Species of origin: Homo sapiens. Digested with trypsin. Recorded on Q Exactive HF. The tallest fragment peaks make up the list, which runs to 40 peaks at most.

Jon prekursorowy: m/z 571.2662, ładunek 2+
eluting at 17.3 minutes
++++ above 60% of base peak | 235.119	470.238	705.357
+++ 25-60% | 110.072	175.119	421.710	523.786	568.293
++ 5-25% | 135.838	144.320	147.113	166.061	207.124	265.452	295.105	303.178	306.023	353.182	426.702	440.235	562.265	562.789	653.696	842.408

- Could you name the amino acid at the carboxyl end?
  Arginine [R].

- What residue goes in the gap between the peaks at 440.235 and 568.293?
  It works out to 128.058, which fits glutamine (Q) (residue mass 128.059).

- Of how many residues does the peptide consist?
  It has 9 residues.

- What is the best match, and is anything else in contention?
  SDPHHQHQR (secure)

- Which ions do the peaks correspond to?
  110.072 [immonium H], 175.119 [y1], 207.124 [int PH-CO], 235.119 [int PH], 303.178 [y2], 353.182 [y5(2+)], 421.710 [y6(2+)], 440.235 [y3], 470.238 [y7(2+)], 562.265 [prec-H2O(2+)], 568.293 [y4], 705.357 [y5], 842.408 [y6]

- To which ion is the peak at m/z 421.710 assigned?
  That's y6(2+) at m/z 421.710, in other words the last 6 residues (HHQHQR), charge 2+.

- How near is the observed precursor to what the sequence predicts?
  Calculated m/z: 571.2659; error: +0.5 ppm.

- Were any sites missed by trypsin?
  Zero missed sites.

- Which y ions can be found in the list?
  y1, y2, y3, y4, y5, y6 and y7.